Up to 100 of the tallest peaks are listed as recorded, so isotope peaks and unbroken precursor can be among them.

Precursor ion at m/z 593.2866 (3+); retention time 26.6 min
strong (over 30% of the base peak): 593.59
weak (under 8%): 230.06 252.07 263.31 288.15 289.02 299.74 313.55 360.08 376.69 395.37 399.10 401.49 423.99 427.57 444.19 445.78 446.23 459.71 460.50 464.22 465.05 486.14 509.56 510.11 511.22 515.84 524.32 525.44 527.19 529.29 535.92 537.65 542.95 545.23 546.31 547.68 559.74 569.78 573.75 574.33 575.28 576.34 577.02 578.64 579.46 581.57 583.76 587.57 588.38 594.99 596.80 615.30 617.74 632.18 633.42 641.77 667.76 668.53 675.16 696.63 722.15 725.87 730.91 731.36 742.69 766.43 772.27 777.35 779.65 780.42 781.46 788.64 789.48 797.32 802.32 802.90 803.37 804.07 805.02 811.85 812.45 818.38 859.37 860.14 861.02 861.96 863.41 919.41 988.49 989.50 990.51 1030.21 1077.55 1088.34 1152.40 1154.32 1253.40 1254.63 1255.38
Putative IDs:
1. RRPDTYEEVSTGPDR (confidence 0.99)
Molecular formula: C73H116N24O28; Theoretical neutral mass: 1776.8391 Da; Mass error: -0.6 ppm; Backbone bonds with an ion: 9 of 14
Annotated peaks: 263.31 b4++ | 860.14 y8+ | 587.57 prec-H2O+++ | 1253.40 y11+ | 696.63 b12++ | 573.75 b9++ | 524.32 b8++ | 632.18 y6+ | 731.36 y7+ | 459.71 b7++ | 861.02 y8+ iso1 | 395.37 b6++ | 444.19 y4+ | 772.27 b6-NH3+ | 545.23 y5+ | 1152.40 y10+ | 527.19 y5-H2O+

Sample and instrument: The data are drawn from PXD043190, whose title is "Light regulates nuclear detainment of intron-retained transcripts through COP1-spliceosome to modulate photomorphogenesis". Species: Arabidopsis thaliana. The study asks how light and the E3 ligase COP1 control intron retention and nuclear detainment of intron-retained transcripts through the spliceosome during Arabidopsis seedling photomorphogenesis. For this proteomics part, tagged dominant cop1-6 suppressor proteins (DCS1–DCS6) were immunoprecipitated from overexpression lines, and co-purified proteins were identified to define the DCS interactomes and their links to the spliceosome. For digestion, trypsin was used. The spectra come from Orbitrap Fusion, and fragmentation was by HCD. Fragment masses are of low resolution, good to about 0.5 m/z.